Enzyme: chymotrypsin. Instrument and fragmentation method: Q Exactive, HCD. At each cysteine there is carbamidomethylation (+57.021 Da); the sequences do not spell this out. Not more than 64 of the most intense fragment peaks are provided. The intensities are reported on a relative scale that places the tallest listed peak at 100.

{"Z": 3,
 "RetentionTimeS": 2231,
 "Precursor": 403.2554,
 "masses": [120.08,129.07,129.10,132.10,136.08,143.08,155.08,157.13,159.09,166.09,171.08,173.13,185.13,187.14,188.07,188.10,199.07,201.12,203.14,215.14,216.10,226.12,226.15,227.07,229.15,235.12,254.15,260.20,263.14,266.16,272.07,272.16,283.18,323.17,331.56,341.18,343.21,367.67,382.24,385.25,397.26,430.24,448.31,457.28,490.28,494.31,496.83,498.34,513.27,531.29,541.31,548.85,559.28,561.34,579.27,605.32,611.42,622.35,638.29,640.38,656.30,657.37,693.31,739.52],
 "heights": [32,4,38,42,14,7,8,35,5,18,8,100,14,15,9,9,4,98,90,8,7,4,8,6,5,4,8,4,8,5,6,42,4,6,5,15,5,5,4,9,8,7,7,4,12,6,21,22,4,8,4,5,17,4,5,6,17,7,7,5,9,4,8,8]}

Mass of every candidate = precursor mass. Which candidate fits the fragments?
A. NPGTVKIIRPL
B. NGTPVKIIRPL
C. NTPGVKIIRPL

The answer is C. Matches among the b and y ions: 6 for A, 6 for B and 9 for C.

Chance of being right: 0.99
Peaks accounted for:
- 132.10: y1+
- 188.10: a2+
- 199.07: b2-NH3+
- 216.10: b2+
- 229.15: y2+
- 331.56: y9+++
- 385.25: y3+
- 397.26: precursor-H2O+++
- 448.31: y8++
- 496.83: y9++
- 498.34: y4+
- 611.42: y5+
- 739.52: y6+